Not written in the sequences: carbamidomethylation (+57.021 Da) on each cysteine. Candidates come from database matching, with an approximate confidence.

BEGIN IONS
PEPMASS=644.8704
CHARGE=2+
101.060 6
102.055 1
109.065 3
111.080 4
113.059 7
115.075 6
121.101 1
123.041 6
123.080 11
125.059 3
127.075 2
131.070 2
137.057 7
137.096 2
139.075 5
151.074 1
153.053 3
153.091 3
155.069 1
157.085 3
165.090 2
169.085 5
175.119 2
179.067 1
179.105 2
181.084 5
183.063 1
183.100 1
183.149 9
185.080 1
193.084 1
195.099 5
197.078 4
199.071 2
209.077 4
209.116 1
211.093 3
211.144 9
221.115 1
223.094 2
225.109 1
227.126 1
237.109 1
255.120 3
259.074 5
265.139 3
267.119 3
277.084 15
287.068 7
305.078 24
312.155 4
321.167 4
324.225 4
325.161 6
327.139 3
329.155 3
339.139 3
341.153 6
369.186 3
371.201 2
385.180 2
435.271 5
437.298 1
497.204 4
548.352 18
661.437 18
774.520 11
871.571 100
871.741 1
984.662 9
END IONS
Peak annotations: y7+ 871.571, y5+ 661.437, y4+ 548.352, y6+ 774.520, y3+ 435.271, b6-H2O+ 497.204, internal PLL 324.225, y1+ 175.119
Candidates:
1) SADGSPLLLFLR, 0.90
Mods: none | Chemical formula: C59H97N15O17 | Monoisotopic mass: 1287.7187 Da | Intensity explained: 39% | Cleavages seen: 6 of 11 | Residues the ladder does not order: S1-S5, F10-L11

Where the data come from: The study's record names Homo sapiens and Mus musculus. Peptides were generated by digestion with trypsin. The peak lists were processed by MaxQuant, which moves fragments of known charge to their 1+ m/z.